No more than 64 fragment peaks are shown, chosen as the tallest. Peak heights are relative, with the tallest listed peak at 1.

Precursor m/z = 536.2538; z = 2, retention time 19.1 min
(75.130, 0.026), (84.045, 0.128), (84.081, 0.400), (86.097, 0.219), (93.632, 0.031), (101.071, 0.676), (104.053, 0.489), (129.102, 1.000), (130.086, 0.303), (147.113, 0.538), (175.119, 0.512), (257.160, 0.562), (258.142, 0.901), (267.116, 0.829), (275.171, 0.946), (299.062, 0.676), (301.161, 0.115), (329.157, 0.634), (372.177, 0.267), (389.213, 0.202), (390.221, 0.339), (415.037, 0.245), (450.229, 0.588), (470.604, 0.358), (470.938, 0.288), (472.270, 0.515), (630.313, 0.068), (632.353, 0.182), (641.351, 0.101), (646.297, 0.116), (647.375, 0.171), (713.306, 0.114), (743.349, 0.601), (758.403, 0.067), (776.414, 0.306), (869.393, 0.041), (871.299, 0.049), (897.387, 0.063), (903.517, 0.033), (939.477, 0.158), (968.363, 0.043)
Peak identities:
y_1	175.119
y_6	646.297
y_7	743.349
y_7(2+)	372.177
y_8(2+)	450.229
b_3	329.157
b_7	713.306
b_9	897.387
a_3	301.161
a_9	869.393
Best candidate: GDRPPCSPSR
Estimated confidence: 99%
Lower-ranked matches: -
PTMs: none; Calculated mass: 1070.4927 Da; Precursor mass error: +0.3 ppm; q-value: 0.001; Neutral mass: 1070.493 Da; Residues whose order the peaks leave open: G1-D2, P5-S7, P8-S9

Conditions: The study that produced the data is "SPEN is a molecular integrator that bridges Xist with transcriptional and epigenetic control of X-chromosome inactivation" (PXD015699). Derived from Mus musculus. Sample details: material: nuclear extract; extract: GFP-trap immunoprecipitate. Digestion enzyme: trypsin. The measurements used Q Exactive HF-X as the mass spectrometer and HCD for fragmentation.